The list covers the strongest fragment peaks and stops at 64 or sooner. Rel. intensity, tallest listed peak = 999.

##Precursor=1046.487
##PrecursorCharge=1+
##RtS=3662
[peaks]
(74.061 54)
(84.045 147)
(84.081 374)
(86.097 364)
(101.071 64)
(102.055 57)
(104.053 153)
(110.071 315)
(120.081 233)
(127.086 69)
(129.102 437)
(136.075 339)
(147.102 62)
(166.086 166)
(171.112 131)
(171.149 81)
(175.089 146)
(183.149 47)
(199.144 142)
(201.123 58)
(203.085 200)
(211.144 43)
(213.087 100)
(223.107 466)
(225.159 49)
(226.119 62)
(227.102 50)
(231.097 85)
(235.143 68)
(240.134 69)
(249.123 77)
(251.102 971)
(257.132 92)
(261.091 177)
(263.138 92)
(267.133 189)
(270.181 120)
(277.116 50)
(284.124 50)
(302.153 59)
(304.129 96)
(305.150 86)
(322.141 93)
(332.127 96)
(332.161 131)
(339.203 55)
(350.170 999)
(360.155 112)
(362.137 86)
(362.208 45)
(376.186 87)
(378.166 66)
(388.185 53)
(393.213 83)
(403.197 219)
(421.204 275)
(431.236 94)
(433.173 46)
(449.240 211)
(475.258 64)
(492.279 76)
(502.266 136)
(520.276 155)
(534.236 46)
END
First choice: SYVVAMETF [0.99]
Elemental formula: C48H71N9O15S
Calculated monoisotopic mass: 1045.4790 Da
Bonds covered: 6 of 8
Source protein: DNA damage-binding protein 1 (DDB1, Q16531)
Neutral mass: 1045.480 Da
Residues the ladder does not order: S1-Y2, M6-E7
Peak identities:
74.061 immonium T
84.045 immonium E-H2O
102.055 immonium E
104.053 immonium M
120.081 immonium F
136.075 immonium Y
166.086 y1
171.112 internal VA
171.149 internal VV-CO
175.089 internal AM-CO
199.144 internal VV
203.085 internal AM
213.087 internal ET-H2O
223.107 a2
231.097 internal ET
235.143 internal YV-CO
249.123 y2-H2O
251.102 b2
261.091 internal ME
263.138 internal YV
267.133 y2
270.181 internal VVA
302.153 internal VAM
332.127 internal AME
350.170 b3
362.137 internal MET
362.208 internal YVV
378.166 y3-H2O
433.173 internal AMET
449.240 b4
492.279 a5
502.266 b5-H2O
520.276 b5

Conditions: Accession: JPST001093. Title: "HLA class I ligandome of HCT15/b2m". Source species: Homo sapiens. HLA class I complexes immunoprecipitated from cells with W6/32 antibody; bound peptides eluted and analysed by LC-MS/MS on a Q Exactive. No protease was used to prepare these peptides. These spectra were measured on Q Exactive.